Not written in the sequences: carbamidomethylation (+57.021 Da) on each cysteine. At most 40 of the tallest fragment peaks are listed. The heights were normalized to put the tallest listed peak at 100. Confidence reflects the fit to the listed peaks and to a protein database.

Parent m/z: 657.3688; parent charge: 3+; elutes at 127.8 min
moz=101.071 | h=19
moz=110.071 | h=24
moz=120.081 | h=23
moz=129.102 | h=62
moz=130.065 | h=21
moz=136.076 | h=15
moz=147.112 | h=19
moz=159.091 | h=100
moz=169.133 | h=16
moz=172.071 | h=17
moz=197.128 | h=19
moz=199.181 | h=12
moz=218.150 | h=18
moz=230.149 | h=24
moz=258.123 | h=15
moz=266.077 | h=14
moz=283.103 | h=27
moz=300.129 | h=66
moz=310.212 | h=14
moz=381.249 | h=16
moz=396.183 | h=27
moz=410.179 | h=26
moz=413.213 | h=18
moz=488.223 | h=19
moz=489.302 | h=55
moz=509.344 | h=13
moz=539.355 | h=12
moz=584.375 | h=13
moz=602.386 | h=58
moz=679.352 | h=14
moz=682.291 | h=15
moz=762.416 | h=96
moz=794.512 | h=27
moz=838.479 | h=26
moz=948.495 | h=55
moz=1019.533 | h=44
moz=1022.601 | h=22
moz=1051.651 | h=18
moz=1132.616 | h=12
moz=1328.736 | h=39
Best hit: NGQITKPVIAWCIGTIAK (99%)
Mods: only the fixed ones; Elemental formula: C89H148N24O24S; Theoretical neutral mass: 1969.0819 Da; Mass error: +1.4 ppm; Share of listed intensity explained: 78%; Backbone bonds with an ion: 12 of 17; Precursor neutral mass: 1969.085 Da
Peak identities:
- imm(Q), 101.071
- y1-H2O, 129.102
- y1, 147.112
- imm(W), 159.091
- int(PV-CO), 169.133
- b2, 172.071
- int(PV), 197.128
- y2, 218.150
- int(TK), 230.149
- int(AW), 258.123
- b3-NH3, 283.103
- b3, 300.129
- int(PVI), 310.212
- int(PVIA), 381.249
- b4-NH3, 396.183
- b4, 413.213
- y5, 489.302
- y6-H2O, 584.375
- y6, 602.386
- y7, 762.416
- b8, 838.479
- y8, 948.495
- y9, 1019.533
- b10, 1022.601
- y10, 1132.616
- y12, 1328.736

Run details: Sample conditions: organism: microbial mat metagenome (Epsilon- and Gammaproteobacteria); material: filamentous microbial biofilm; setting: shallow-water marine gas vent, about 3 m depth; extract: total protein, Laemmli buffer and urea, in-gel trypsin digest; method: label-free nanoLC-MS/MS, C18, Q Exactive HF, data-dependent acquisition. The digesting enzyme was trypsin.